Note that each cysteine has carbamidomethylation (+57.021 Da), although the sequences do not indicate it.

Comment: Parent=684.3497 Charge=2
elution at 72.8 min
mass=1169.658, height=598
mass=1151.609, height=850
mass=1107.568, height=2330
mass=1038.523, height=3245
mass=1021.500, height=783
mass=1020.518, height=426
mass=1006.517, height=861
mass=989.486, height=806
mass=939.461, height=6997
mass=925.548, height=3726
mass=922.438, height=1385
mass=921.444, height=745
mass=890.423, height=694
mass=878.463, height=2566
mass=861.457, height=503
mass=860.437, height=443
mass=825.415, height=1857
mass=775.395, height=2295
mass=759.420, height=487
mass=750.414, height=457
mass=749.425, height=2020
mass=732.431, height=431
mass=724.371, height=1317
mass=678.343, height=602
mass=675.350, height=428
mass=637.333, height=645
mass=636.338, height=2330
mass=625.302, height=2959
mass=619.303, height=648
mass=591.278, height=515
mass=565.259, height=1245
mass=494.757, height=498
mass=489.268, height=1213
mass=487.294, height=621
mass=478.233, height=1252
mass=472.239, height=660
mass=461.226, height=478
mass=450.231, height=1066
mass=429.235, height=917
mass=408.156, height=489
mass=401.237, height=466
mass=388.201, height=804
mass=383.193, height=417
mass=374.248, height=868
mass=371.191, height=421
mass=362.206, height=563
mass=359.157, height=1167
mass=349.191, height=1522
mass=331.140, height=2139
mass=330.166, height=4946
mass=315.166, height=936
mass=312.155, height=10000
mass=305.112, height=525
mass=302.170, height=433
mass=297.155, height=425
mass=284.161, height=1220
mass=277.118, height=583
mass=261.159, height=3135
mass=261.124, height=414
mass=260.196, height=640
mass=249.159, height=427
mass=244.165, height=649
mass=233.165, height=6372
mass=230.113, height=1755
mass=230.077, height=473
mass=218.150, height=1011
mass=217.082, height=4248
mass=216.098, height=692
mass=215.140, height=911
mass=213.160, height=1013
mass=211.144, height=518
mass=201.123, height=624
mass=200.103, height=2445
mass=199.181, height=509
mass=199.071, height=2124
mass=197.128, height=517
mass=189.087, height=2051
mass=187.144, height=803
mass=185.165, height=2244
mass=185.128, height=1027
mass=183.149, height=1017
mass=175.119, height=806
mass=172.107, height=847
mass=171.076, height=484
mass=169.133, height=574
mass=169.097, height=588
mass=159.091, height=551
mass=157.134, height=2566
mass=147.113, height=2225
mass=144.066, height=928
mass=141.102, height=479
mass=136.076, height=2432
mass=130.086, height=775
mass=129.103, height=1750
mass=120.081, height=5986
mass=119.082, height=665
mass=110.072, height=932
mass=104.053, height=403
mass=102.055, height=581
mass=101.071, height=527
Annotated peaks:
- 147.113: y1+
- 218.150: y2+
- 349.191: y3+
- 478.233: y4+
- 625.302: y5+
- 724.371: y6+
- 825.415: y7+
- 939.461: y8+
- 1038.523: y9+
- 1151.609: y10+
- 217.082: b2+
- 330.166: b3+
- 429.235: b4+
- 129.103: y1-H2O+
- 130.086: y1-NH3+
- 201.123: y2-NH3+
- 921.444: y8-H2O+
- 922.438: y8-NH3+
- 461.226: y8-H2O++
- 1020.518: y9-H2O+
- 1021.500: y9-NH3+
- 199.071: b2-H2O+
- 312.155: b3-H2O+
- 189.087: a2+
- 302.170: a3+
- 401.237: a4+
- 185.165: int LV-CO
- 187.144: int TL-CO
- 197.128: int TL-H2O
- 213.160: int LV
- 215.140: int TL
- 216.098: int NT
- 277.118: int FE
- 297.155: int VNT-H2O
- 315.166: int VNT
- 408.156: int FEM
- 102.055: immonium E
- 104.053: immonium M
- 120.081: immonium F
Proposed peptide: DTLVNTVFEMAK
Certainty: high
Modifications: none; Elemental formula: C60H98N14O20S; Theoretical neutral mass: 1366.6803 Da; Precursor error: +3.4 ppm; Bond coverage: 10 of 11; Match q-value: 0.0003; Protein's organism: Psylliodes chrysocephalus; Neutral mass: 1366.685 Da; Order not shown by the fragments: D1-T2

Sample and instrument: Species sampled: Psylliodes chrysocephalus. Digestion protease: trypsin. Acquisition details: instrument Q Exactive, fragmentation HCD.